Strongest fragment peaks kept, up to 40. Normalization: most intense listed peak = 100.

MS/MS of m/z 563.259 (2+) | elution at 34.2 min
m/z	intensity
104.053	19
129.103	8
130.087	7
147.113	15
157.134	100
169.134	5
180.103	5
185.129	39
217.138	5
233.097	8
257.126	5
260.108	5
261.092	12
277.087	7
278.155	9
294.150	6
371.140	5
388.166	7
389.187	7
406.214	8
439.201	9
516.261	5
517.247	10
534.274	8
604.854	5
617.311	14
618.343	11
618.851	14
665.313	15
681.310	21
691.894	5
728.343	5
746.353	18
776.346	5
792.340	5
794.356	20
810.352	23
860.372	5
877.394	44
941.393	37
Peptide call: ALMEM(+15.99)QQMK
P(correct): 0.55
Other contenders: ALM(+15.99)EMQQMK (0.40)
The fragments leave the site open.
Protein's organism: Zalophus californianus
Peaks accounted for (best match): a2+ (157.134); y7-CH4SO+ (877.394); b2+ (185.129); y7+ (941.393); y6+ (810.352); y5+ (681.310); immonium M (104.053); y6-CH4SO+ (746.353); y1+ (147.113); y5-CH4SO+ (617.311); int. ME (261.092); y4-NH3+ (517.247); y2+ (278.155); y1-H2O+ (129.103); int. ME-CO (233.097); y4+ (534.274); y3+ (406.214); y3-NH3+ (389.187); y1-NH3+ (130.087); int. EM(+15.99) (277.087); int. QQM (388.166); int. QM (260.108); y6-H2O+ (792.340); y4-H2O+ (516.261); int. QQ (257.126)

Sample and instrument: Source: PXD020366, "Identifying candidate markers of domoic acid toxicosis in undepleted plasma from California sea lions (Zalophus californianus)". Species of origin: Zalophus californianus. Proteins were cut into peptides with trypsin. Instrument of acquisition: Orbitrap Fusion Lumos.